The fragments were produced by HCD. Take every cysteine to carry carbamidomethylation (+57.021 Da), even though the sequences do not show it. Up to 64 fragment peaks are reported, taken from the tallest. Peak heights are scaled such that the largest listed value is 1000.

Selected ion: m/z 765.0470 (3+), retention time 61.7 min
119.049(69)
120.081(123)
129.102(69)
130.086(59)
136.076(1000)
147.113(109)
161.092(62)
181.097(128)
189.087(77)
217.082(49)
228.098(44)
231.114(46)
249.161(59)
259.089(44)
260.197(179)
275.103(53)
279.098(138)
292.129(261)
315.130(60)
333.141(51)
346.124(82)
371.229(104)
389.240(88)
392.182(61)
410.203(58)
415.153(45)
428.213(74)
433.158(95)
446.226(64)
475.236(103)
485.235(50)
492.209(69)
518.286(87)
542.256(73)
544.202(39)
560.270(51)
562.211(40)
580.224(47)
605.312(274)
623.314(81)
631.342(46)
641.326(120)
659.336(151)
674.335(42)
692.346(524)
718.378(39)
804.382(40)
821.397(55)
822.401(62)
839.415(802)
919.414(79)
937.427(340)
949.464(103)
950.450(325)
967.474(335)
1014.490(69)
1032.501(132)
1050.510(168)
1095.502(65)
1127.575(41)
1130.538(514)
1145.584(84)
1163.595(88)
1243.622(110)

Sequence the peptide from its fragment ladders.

The precursor has m/z 765.0470 and charge 3+, which gives a neutral mass of 2292.119 Da.

For the y series, read from the C-terminus and start from water plus a proton (19.018):
y1 147.113: +128.095 = K
y2 260.197: +113.084 = L/I
y3 389.240: +129.043 = E
y4 518.286: +129.046 = E
y5 605.312: +87.026 = S
y6 692.346: +87.034 = S
y7 839.415: +147.069 = F
y8 967.474: +128.059 = Q
y9 1130.538: +163.064 = Y
y10 1243.622: +113.084 = L/I
Gap between the last y ion and the whole peptide (MH+): 1049.50 = an open gap

Series: b; read from: N-terminus; start: a proton (1.007):
b2 189.087: +188.080 = a gap that fits G + M, or S + T (order open)
b4 333.141: +144.054 = a gap that fits G + S (order open)
b5 446.226: +113.085 = L/I
b? 560.270: +114.044 = a gap consistent with N, or G + G
b? 659.336: +99.066 = V
b? 822.401: +163.065 = Y
b? 937.427: +115.026 = D
b? 1050.510: +113.083 = L/I
b? 1163.595: +113.085 = L/I

What the steps support is {188.080}{144.054}L{114.044}VYDLLYQFSSEELK; they leave the rest open. L stands for leucine or isoleucine, which have the same mass.

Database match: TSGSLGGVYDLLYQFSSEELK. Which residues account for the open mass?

188.080 = TS (calculated 188.080)
144.054 = GS (calculated 144.053)
114.044 = GG (calculated 114.043)
The whole peptide comes to 2292.116 Da, against 2292.119 measured.

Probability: 99%
Identified fragments: 136.08: immonium Y; 839.42: y7; 692.35: y6; 1130.54: y9; 937.43: b10; 967.47: y8; 950.45: y8-NH3; 605.31: y5; 292.13: int. YQ; 260.20: y2; 1050.51: b11; 659.34: b8; 279.10: int. YD; 1032.50: b11-H2O; 120.08: immonium F; 641.33: b8-H2O; 1243.62: y10; 147.11: y1; 371.23: y3-H2O; 475.24: y8-H2O^2; 949.46: y8-H2O; 433.16: int. SSEE; 389.24: y3; 1163.60: b12; 518.29: y4; 1145.58: b12-H2O; 346.12: int. SEE; 919.41: b10-H2O; 189.09: b2; 428.21: b5-H2O; 542.26: b7-H2O; 129.10: y1-H2O; 446.23: b5; 822.40: b9; 161.09: a2; 392.18: int. YDL; 315.13: b4-H2O; 130.09: y1-NH3; 821.40: y7-H2O; 560.27: b7; 333.14: b4; 485.24: b6-H2O; 217.08: int. SE; 631.34: a8; 228.10: b3-H2O; 674.34: y6-H2O; 804.38: b9-H2O